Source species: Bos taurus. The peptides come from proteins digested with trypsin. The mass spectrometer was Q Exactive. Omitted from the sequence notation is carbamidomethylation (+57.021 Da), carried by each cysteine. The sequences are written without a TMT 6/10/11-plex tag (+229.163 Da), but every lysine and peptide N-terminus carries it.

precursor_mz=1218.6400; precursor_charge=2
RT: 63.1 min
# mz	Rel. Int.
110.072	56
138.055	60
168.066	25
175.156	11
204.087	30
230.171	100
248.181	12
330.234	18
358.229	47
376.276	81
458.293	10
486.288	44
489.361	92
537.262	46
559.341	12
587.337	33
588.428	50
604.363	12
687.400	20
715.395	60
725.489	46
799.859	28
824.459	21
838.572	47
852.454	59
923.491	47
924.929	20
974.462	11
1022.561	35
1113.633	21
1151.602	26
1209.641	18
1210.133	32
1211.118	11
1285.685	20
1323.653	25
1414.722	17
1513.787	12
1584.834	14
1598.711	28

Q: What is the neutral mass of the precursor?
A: A neutral mass of 2435.265 Da follows from (m/z − 1.00728) × 2.

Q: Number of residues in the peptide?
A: Length: 17 residues.

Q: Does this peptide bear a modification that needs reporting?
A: No, none.

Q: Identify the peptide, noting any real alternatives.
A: QQTQHAVEGDCDIHVLK 99%

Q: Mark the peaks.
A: 110.072 imm. H | 230.171 cleaved tag | 330.234 a1 | 358.229 b1 | 376.276 y1 | 458.293 a2 | 486.288 b2 | 489.361 y2 | 559.341 a3 | 587.337 b3 | 588.428 y3 | 687.400 a4 | 715.395 b4 | 725.489 y4 | 799.859 b12++ | 824.459 a5 | 838.572 y5 | 852.454 b5 | 923.491 b6 | 924.929 b14++ | 974.462 b15++ | 1022.561 b7 | 1113.633 y7 | 1151.602 b8 | 1209.641 p-H2O++ | 1210.133 p-NH3++ | 1285.685 y9 | 1323.653 b10 | 1414.722 y10 | 1513.787 y11 | 1584.834 y12 | 1598.711 b12

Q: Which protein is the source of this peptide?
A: Alpha-2-HS-glycoprotein (AHSG, P12763), residues 104 to 120.

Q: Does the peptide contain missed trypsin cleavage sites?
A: None.

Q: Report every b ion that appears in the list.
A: b1, b2, b3, b4, b5, b6, b7, b8, b10, b12, b14 and b15.